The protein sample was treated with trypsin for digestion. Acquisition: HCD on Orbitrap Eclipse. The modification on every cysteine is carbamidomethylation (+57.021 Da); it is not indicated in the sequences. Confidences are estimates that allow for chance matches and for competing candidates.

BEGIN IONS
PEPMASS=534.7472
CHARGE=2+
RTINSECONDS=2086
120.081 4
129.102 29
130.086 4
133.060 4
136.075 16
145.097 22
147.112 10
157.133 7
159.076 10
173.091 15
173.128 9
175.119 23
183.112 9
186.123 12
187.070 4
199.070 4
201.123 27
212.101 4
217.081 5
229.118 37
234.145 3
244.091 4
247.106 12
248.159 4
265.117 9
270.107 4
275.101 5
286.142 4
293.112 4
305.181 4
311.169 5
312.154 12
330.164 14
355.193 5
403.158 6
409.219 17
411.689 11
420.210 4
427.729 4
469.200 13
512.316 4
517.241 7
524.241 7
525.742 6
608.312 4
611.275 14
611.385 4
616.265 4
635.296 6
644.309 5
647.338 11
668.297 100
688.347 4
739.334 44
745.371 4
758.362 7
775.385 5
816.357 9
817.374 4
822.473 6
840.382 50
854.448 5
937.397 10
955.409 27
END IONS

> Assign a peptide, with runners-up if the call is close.
LDTAGSDAYR
Assignment confidence: almost certain

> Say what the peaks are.
immonium Y (136.075) | int. TA-CO (145.097) | int. DA-CO (159.076) | int. TA (173.091) | y1 (175.119) | int. DA (187.070) | int. DT-H2O (199.070) | a2 (201.123) | int. DT (217.081) | b2 (229.118) | b3-H2O (312.154) | b3 (330.164) | y3 (409.219) | y8-H2O^2 (411.689) | y9-H2O^2 (469.200) | y4 (524.241) | p-H2O^2 (525.742) | y5 (611.275) | y6 (668.297) | y7 (739.334) | y8 (840.382) | y9-H2O (937.397) | y9 (955.409)

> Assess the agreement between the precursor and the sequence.
theoretical_mz=534.7515; error=-8.0 ppm.

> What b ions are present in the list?
b2 and b3.